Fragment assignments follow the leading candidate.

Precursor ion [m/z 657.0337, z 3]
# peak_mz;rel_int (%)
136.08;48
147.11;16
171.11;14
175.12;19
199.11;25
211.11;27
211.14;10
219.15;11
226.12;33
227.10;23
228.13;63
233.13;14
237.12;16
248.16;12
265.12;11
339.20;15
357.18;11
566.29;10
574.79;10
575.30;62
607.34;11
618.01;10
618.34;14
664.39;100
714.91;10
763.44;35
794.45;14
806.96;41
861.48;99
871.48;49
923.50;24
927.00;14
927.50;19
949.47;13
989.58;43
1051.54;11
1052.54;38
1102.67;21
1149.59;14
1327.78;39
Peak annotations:
175.12 → y1
861.48 → y7
989.58 → y8
1102.67 → y9
1327.78 → y11
664.39 → y11 2+
714.91 → y12 2+
763.44 → y13 2+
806.96 → y14 2+
871.48 → y15 2+
228.13 → b2
357.18 → b3
607.34 → y10-NH3 2+
927.00 → y16-NH3 2+
211.11 → b2-NH3
171.11 → int. PT-CO
199.11 → int. PT
226.12 → int. PQ
227.10 → int. PE
339.20 → int. PQI
136.08 → imm Y
927.50 → y16-NH3 2+ isotope
Putative IDs:
#1 VQESPTPQIKPEYLALR (99%)
Mass error: +5.7 ppm
Explained intensity: 71%
Cleavages seen: 9 of 16
From protein: Polynucleotide 5'-hydroxyl-kinase NOL9 (NOL9, Q5SY16)
Species: Homo sapiens
Precursor neutral mass: 1968.079 Da
Specificity: one end was not made by the enzyme
Order not fixed by the main ion series: V1-Q2, P7-Q8, P11-L16

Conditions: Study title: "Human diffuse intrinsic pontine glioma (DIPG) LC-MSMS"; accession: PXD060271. Sample species: Homo sapiens. Recorded for this sample: material: cells; extract: anti-Flag immunoprecipitation. Cleaved with trypsin. The measurements used Q Exactive HF as the mass spectrometer and HCD for fragmentation.